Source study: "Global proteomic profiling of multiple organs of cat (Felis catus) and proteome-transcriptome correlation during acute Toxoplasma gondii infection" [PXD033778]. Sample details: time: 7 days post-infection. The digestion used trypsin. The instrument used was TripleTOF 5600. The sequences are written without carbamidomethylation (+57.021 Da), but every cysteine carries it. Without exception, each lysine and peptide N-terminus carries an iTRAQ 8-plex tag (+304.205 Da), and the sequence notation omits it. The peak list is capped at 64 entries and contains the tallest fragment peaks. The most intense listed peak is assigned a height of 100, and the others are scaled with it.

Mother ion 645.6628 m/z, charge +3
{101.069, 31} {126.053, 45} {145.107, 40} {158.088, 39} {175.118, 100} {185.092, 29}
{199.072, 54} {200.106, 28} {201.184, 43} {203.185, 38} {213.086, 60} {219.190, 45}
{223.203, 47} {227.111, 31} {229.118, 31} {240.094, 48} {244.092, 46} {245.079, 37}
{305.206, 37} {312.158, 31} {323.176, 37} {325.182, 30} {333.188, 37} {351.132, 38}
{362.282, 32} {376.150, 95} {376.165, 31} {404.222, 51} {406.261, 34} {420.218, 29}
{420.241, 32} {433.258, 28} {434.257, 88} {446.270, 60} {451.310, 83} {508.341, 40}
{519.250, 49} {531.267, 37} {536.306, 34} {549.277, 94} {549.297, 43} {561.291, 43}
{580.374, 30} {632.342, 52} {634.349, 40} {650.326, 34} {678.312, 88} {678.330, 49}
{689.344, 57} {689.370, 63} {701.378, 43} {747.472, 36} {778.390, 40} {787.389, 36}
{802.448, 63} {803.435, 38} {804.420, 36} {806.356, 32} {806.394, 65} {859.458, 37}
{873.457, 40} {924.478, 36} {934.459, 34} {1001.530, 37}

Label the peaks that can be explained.
ion	m/z
y1	175.118
y3	333.188
a1	406.261
b1	434.257
y4	446.270
b2-H2O	531.267
b2	549.277
y5	561.291
a3	650.326
b3	678.330
y6	689.370
a4	778.390
y7	802.448
b4	806.394
b5	934.459
y9	1001.530

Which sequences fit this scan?
EDEQQQALQDIASR
Confidence in the match: very high, 99%

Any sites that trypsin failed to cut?
It has none.